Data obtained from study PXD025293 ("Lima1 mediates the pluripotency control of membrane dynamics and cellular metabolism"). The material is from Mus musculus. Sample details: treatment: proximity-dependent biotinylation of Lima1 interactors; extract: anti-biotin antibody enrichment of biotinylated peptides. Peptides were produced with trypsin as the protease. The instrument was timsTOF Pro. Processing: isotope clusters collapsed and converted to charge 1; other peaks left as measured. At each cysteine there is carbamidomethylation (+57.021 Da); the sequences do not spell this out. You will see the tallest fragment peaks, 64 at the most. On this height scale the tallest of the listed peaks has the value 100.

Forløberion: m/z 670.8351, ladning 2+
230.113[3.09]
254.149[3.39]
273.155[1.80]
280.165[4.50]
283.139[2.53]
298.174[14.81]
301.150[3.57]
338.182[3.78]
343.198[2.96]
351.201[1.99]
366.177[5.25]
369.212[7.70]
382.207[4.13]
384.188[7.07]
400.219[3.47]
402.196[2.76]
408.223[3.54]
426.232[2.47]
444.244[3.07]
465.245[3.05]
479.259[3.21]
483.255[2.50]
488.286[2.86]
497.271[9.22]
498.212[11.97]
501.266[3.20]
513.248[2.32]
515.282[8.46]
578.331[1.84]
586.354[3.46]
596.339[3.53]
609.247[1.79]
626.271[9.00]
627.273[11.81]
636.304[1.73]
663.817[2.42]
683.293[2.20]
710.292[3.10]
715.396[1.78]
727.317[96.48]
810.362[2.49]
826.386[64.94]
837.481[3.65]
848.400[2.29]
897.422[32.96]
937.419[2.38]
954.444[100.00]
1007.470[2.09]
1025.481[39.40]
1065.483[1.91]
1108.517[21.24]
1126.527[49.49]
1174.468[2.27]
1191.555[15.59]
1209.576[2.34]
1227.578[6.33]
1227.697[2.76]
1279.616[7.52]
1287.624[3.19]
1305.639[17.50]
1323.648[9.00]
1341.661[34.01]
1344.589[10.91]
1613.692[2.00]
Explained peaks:
954.44	y8
727.32	y5
826.39	y6
1126.53	y10
1025.48	y9
897.42	y7
1108.52	y10-H2O
298.17	b3-H2O
498.21	y3
497.27	b6-H2O
626.27	y4
515.28	b6
369.21	b4-H2O
1227.58	y11
338.18	y2
301.15	internal-TAGA
596.34	b7-H2O
400.22	internal-AVTQ
710.29	y5-NH3
230.11	internal-TQ
444.24	b5
426.23	b5-H2O
937.42	y8-NH3
1209.58	y11-H2O
513.25	y9 2+
1007.47	y9-H2O
609.25	y4-NH3
715.40	b8
What it could be:
1. LTTAGAVTQCYR | confident, 99%
Modifications: only the fixed ones | Elemental formula: C56H93N17O19S | Theoretical neutral mass: 1339.6554 Da | Precursor mass error: +0.2 ppm | Bond coverage: 10 of 11 | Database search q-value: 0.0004 | Cleavage: one end was not made by the enzyme | Residues whose order the peaks leave open: Y11-R12